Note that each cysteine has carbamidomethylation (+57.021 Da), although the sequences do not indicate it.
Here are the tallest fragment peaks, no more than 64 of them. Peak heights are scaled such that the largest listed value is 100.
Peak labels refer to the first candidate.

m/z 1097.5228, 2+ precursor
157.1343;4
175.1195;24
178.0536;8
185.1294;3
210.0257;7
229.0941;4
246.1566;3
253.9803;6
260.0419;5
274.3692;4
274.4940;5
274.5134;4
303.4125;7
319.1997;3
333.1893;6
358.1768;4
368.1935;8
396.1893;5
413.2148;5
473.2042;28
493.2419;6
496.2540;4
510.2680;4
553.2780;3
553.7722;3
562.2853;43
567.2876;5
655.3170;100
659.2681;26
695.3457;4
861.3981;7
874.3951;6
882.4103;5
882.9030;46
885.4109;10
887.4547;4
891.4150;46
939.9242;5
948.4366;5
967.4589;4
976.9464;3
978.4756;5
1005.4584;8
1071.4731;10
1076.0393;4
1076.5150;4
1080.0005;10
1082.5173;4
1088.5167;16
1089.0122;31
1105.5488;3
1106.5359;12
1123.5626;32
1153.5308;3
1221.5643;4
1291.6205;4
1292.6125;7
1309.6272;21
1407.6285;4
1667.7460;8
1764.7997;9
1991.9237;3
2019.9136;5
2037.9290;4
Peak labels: 175.1195 y1, 246.1566 y2, 333.1893 y3, 496.2540 y4, 567.2876 y5, 695.3457 y6, 1123.5626 y10, 562.2853 y10++, 1309.6272 y12, 655.3170 y12++, 891.4150 y16++, 948.4366 y17++, 976.9464 y18++, 1005.4584 y19++, 185.1294 b2, 413.2148 b5, 510.2680 b6, 885.4109 b9, 1071.4731 b11, 2019.9136 b20, 978.4756 y9-NH3, 1105.5488 y10-H2O, 1106.5359 y10-NH3, 553.2780 y10-H2O++, 553.7722 y10-NH3++, 1221.5643 y11-NH3, 1291.6205 y12-H2O, 1407.6285 y13-NH3, 1667.7460 y15-NH3, 1764.7997 y16-NH3, 882.4103 y16-H2O++, 882.9030 y16-NH3++, 939.9242 y17-NH3++, 396.1893 b5-NH3, 493.2419 b6-NH3, 157.1343 a2, 1991.9237 a20, 1088.5167 prec-H2O++, 1089.0122 prec-NH3++, 229.0941 int. GGN, 358.1768 int. PPY, 473.2042 int. PPYD, 659.2681 int. PPYDAD, 1292.6125 y12-H2O 13C
Proposed sequence: ALGGNPPYDADQSGRQAYSAR
Confidence in the match: firm, 99%
Could also be: n/a
Molecular formula: C92H140N30O33; Calculated monoisotopic mass: 2193.0199 Da; Precursor error: +5.1 ppm; Share of listed intensity explained: 85%; Bonds covered: 13 of 20; Protein match: VPLPA-CTERM sorting domain-containing protein (NITINOP_0444, A0A0S4KLV6); Organism: Candidatus Nitrospira; Cleavage: one end was not made by the enzyme

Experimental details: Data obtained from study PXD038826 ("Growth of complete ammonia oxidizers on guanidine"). The sample analysed here came from Candidatus Nitrospira inopinata. Proteins were cut into peptides with trypsin. Fragmentation: HCD; instrument: Q Exactive HF.